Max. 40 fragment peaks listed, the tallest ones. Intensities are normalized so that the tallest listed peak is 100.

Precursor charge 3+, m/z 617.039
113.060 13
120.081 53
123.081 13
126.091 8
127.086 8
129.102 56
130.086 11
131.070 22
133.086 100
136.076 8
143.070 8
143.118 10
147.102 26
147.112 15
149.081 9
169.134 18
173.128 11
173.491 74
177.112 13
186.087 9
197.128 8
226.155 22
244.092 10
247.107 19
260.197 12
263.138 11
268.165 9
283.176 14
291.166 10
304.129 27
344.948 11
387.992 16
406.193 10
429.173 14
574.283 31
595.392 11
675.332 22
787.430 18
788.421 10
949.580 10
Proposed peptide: KALGPKPVASINANEVIK
Confidence in the match: 90%
Also possible: -
PTMs: none
Molecular formula: C83H145N23O24
Matched intensity: 19%
Backbone bonds with an ion: 5 of 17
Precursor neutral mass: 1848.095 Da
Fragment annotation:
113.060 13 none
120.081 53 none
123.081 13 none
126.091 8 none
127.086 8 none
129.102 56 y1-18
130.086 11 y1-17
131.070 22 none
133.086 100 none
136.076 8 none
143.070 8 none
143.118 10 none
147.102 26 none
147.112 15 y1
149.081 9 none
169.134 18 none
173.128 11 none
173.491 74 none
177.112 13 b4-17^2
186.087 9 none
197.128 8 none
226.155 22 none
244.092 10 none
247.107 19 none
260.197 12 y2
263.138 11 none
268.165 9 none
283.176 14 none
291.166 10 none
304.129 27 none
344.948 11 none
387.992 16 none
406.193 10 none
429.173 14 none
574.283 31 none
595.392 11 b6
675.332 22 none
787.430 18 y7
788.421 10 none
949.580 10 b10

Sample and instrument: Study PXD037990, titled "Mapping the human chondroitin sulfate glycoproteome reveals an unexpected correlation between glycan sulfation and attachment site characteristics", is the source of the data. Sample conditions: organism: Homo sapiens; material: urine; clinical group: healthy; extract: strong anion exchange enriched chondroitin sulfate glycopeptides. Digestion: trypsin. Setup: Orbitrap Fusion, HCD.